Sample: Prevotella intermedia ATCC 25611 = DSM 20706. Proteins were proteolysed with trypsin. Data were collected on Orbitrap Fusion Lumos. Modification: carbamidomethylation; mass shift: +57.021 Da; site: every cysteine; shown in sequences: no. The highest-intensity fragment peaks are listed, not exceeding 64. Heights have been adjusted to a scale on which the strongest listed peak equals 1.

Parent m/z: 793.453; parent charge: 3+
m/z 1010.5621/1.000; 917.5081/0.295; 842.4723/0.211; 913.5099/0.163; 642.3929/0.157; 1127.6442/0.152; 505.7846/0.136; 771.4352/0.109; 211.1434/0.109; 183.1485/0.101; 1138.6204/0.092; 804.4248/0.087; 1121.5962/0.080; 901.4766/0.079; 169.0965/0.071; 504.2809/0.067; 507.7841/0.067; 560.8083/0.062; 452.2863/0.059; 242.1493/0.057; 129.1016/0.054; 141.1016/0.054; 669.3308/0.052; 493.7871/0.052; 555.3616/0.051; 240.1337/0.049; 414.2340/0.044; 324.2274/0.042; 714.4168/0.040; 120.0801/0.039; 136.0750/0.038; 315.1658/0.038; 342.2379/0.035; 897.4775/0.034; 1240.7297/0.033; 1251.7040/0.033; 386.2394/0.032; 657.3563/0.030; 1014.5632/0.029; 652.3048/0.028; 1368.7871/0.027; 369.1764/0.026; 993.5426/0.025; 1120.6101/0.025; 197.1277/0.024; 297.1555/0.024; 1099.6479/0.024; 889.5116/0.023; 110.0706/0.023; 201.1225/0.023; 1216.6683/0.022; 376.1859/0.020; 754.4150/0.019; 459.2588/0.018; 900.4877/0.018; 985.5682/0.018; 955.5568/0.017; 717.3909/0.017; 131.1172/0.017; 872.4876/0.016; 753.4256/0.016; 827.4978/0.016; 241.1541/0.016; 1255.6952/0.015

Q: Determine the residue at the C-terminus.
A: L/I (leucine or isoleucine).

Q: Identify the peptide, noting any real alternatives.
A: ISNVKDFLPILQPAAESGRPLL, probability 0.99

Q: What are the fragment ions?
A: 120.0801 -> imm F, 141.1016 -> internal PA-CO, 169.0965 -> internal PA, 183.1485 -> internal LP-CO, 201.1225 -> b2, 211.1434 -> internal LP, 240.1337 -> internal PAA, 242.1493 -> internal LQ, 297.1555 -> b3-H2O, 315.1658 -> b3, 324.2274 -> y3-H2O, 342.2379 -> y3, 369.1764 -> internal PAAE, 376.1859 -> internal DFL, 386.2394 -> a4, 414.2340 -> b4, 452.2863 -> internal PILQ, 459.2588 -> b8++, 504.2809 -> internal KDFL, 505.7846 -> y10++, 507.7841 -> b9++, 555.3616 -> y5, 560.8083 -> y11-H2O++, 642.3929 -> y6, 657.3563 -> b6, 753.4256 -> y7-H2O, 754.4150 -> y7-NH3, 771.4352 -> y7, 804.4248 -> b7, 842.4723 -> y8, 889.5116 -> a8, 900.4877 -> b8-NH3, 913.5099 -> y9, 917.5081 -> b8, 993.5426 -> y10-NH3, 1010.5621 -> y10, 1014.5632 -> b9, 1099.6479 -> a10, 1120.6101 -> y11-H2O, 1121.5962 -> y11-NH3, 1127.6442 -> b10, 1138.6204 -> y11, 1240.7297 -> b11, 1251.7040 -> y12, 1368.7871 -> b12

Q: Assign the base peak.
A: The peak at m/z 1010.5621 is assigned to y10, which represents the last 10 residues (PAAESGRPLL), charge 1+.

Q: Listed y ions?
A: y3, y5, y6, y7, y8, y9, y10, y11 and y12.

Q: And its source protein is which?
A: Chaperonin GroEL (groL, A0A246EU22), residues 227 to 248 (other genes whose proteins hold it: 3).